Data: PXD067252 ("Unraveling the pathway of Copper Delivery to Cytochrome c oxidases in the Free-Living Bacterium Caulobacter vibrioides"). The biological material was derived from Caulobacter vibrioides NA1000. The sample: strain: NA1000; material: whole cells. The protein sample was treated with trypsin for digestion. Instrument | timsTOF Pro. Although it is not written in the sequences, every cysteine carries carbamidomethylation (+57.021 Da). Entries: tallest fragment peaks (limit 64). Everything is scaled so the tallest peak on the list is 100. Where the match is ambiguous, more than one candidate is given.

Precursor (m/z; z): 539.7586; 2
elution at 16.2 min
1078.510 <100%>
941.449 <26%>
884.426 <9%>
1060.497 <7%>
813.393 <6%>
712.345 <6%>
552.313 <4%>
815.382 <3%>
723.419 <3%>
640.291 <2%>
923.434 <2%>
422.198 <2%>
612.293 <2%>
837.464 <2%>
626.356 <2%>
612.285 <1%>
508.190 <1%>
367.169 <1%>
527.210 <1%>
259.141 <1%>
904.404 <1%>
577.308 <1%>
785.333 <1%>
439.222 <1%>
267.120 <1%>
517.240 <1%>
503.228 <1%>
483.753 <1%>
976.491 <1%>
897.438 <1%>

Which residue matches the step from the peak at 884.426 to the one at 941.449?
The match is glycine (G): gap 57.023, residue mass 57.021.

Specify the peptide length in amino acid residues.
Number of residues: 9.

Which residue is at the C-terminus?
R (arginine).

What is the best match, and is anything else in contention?
HGATCLYTR, probability 0.99

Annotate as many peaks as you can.
- 439.222: y3
- 552.313: y4
- 712.345: y5
- 813.393: y6
- 884.426: y7
- 941.449: y8
- 367.169: b4
- 527.210: b5
- 640.291: b6
- 904.404: b8
- 259.141: y2-17
- 422.198: y3-17
- 923.434: y8-18
- 785.333: b7-18
- 612.293: a6
- 1078.510: precursor